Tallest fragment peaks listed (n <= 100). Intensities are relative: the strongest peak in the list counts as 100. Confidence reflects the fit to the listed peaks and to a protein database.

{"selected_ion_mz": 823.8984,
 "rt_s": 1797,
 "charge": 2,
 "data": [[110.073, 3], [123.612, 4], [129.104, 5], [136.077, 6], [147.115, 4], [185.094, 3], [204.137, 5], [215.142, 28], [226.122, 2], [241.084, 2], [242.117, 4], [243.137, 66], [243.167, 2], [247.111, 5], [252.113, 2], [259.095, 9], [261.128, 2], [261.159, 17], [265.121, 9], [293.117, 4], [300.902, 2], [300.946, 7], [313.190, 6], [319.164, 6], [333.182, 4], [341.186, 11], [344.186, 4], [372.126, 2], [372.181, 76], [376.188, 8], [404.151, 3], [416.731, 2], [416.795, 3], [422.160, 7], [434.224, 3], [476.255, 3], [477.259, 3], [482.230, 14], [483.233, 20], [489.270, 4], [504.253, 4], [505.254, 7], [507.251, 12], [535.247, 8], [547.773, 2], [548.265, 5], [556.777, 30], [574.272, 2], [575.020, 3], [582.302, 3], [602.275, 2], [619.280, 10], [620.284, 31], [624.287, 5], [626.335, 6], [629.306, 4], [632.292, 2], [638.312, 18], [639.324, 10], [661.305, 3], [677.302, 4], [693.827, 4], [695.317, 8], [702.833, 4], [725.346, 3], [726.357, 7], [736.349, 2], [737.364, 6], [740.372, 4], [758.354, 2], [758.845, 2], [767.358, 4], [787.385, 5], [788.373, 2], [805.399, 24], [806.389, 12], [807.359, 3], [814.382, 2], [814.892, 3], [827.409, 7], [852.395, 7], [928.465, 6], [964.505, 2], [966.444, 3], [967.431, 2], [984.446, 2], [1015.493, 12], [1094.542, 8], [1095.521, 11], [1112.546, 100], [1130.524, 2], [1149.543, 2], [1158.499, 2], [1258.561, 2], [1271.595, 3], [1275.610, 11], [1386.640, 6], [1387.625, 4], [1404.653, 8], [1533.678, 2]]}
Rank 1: IEEYPSTSNHIDNK (confidence 99%)
PTMs: none
Elemental formula: C70H107N19O27
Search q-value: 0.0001
Identified fragments:
147.115 y1+
261.159 y2+
376.188 y3+
489.270 y4+
626.335 y5+
740.372 y6+
827.409 y7+
928.465 y8+
1015.493 y9+
1112.546 y10+
556.777 y10++
1275.610 y11+
638.312 y11++
1404.653 y12+
702.833 y12++
767.358 y13++
243.137 b2+
372.181 b3+
535.247 b4+
632.292 b5+
1271.595 b11+
1386.640 b12+
129.104 y1-H2O+
1094.542 y10-H2O+
1095.521 y10-NH3+
547.773 y10-H2O++
548.265 y10-NH3++
629.306 y11-H2O++
1387.625 y12-NH3+
693.827 y12-H2O++
758.354 y13-H2O++
758.845 y13-NH3++
215.142 a2+
344.186 a3+
507.251 a4+
814.892 precursor-H2O++
185.094 int. PS
241.084 int. EE-H2O
252.113 int. NH
259.095 int. EE
261.128 int. YP
265.121 int. EY-CO
293.117 int. EY
404.151 int. EEY-H2O
422.160 int. EEY
110.073 immonium H
136.077 immonium Y

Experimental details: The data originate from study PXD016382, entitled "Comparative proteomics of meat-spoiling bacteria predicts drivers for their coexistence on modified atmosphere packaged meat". Sample details: material: bacterial cells; medium: meat simulation medium; time: exponential growth phase. Protease: trypsin. Acquired on Q Exactive HF-X with HCD.